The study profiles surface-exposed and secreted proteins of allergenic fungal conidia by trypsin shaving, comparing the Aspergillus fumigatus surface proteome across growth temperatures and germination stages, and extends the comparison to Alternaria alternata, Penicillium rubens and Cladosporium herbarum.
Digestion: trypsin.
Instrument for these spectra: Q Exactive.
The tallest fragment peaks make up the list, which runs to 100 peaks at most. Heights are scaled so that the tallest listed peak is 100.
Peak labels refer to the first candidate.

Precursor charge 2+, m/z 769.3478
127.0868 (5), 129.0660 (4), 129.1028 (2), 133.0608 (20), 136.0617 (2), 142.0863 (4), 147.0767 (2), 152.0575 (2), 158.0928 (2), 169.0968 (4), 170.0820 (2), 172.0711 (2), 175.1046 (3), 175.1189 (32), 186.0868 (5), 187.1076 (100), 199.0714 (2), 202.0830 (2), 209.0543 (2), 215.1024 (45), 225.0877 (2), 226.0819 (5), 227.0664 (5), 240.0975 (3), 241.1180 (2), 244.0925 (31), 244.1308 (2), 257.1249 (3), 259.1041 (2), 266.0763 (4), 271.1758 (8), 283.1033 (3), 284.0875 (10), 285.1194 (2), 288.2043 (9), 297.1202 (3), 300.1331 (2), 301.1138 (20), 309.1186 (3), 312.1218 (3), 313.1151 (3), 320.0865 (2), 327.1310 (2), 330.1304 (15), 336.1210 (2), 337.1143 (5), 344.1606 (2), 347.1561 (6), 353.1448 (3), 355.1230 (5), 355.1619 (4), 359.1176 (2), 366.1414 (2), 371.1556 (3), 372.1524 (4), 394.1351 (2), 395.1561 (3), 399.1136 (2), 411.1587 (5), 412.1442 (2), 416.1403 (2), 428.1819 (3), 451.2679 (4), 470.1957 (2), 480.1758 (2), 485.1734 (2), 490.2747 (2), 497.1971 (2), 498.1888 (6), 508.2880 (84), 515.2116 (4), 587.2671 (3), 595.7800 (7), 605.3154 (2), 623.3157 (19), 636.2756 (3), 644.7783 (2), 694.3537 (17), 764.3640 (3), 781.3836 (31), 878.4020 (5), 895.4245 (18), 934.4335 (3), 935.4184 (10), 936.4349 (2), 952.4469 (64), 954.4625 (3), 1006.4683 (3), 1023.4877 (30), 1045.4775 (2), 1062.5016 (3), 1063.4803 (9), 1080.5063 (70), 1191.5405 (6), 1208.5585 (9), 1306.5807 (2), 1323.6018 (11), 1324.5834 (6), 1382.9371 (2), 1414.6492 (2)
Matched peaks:
y1	175.1189
y2	288.2043
y3	451.2679
y4	508.2880
y5	623.3157
y6	694.3537
y7	781.3836
y8	895.4245
y9	952.4469
y10	1023.4877
y11	1080.5063
y12	1208.5585
y13	1323.6018
b2	215.1024
b3	330.1304
b5	515.2116
y1-17	158.0928
y2-17	271.1758
y4-18	490.2747
y7-17	764.3640
y8-17	878.4020
y9-18	934.4335
y9-17	935.4184
y10-17	1006.4683
y11-18	1062.5016
y11-17	1063.4803
y12-17	1191.5405
y12-18^2	595.7800
y13-17	1306.5807
b3-18	312.1218
b5-18	497.1971
b5-17	498.1888
a2	187.1076
int GA	129.0660
int GN	172.0711
int QG	186.0868
int NS	202.0830
int DQ	244.0925
int QGA	257.1249
int GNS	259.1041
int GAGN	300.1331
int DQG	301.1138
int DGY	336.1210
int DQGA	372.1524
ID: DVDQGAGNSADGYIR (prob. 0.99)
Bonds covered: 13 of 14; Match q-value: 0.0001; Residues the ladder does not order: D1-V2